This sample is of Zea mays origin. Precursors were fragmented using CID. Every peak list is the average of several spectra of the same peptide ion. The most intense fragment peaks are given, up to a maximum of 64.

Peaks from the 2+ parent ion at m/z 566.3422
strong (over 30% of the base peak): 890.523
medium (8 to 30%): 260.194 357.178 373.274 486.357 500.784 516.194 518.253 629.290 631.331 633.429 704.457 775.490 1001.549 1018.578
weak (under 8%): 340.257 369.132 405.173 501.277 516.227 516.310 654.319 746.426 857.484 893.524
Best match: LQDAAFLLLK (prob. 0.99)
Modified residues: none | Molecular formula: C54H90N12O14 | Calculated monoisotopic mass: 1130.6699 Da | Matched intensity: 80% | Bond coverage: 8 of 9 | Order taken from the database: L9-K10
Assignments:
y2 260.194
y3 373.274
y4 486.357
y5 633.429
y6 704.457
y7 775.490
y8 890.523
y9 1018.578
b3 357.178
y9-NH3 1001.549
y9-H2O^2 500.784
y9-NH3^2 501.277
b6-NH3 629.290
internal-LLL 340.257
internal-DAAF 405.173